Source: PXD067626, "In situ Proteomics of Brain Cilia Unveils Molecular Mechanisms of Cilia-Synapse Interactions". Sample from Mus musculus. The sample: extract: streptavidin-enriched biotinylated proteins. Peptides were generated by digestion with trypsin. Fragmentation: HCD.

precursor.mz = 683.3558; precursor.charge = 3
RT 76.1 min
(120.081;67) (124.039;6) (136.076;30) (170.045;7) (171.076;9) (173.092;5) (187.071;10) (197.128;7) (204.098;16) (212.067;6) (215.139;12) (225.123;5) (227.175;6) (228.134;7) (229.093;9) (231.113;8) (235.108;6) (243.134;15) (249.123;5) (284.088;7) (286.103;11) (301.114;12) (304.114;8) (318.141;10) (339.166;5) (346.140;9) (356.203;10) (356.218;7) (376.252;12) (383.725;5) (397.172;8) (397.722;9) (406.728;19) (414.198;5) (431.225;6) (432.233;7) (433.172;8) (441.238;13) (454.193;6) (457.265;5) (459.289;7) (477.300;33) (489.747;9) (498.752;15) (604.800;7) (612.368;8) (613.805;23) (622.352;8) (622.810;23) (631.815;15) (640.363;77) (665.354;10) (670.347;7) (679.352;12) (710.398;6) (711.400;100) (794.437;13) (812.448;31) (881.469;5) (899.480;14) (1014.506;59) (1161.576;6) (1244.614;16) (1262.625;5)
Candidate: (tmtpro)-ATYATSDFTLLELNNA (99%)
Molecular formula: C85[13C]7H143N19[15N]2O31 | Precursor mass error: +1.0 ppm | Matched intensity: 72% | Backbone bonds with an ion: 12 of 15 | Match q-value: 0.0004 | Order not fixed by the main ion series: L10-E12, N15-A16
Peak annotations:
ion	m/z
immonium F	120.081
immonium Y	136.076
internal AT	173.092
y2-NH3	187.071
internal TL-H2O	197.128
y2	204.098
internal TL	215.139
internal LE-H2O	225.123
internal LL	227.175
internal LN	228.134
internal NN	229.093
internal FT-H2O	231.113
internal YA	235.108
internal LE	243.134
internal FT	249.123
internal TSD-H2O	286.103
y3-NH3	301.114
internal TSD	304.114
y3	318.141
internal LLE	356.218
b1	376.252
y4-NH3	414.198
y4	431.225
internal TLLE	457.265
b2-H2O	459.289
b2	477.300
a3	612.368
b3-H2O	622.352
b3	640.363
b4	711.400
b5-H2O	794.437
b5	812.448
b6-H2O	881.469
b6	899.480
b7	1014.506
b8	1161.576
b9-H2O	1244.614
b9	1262.625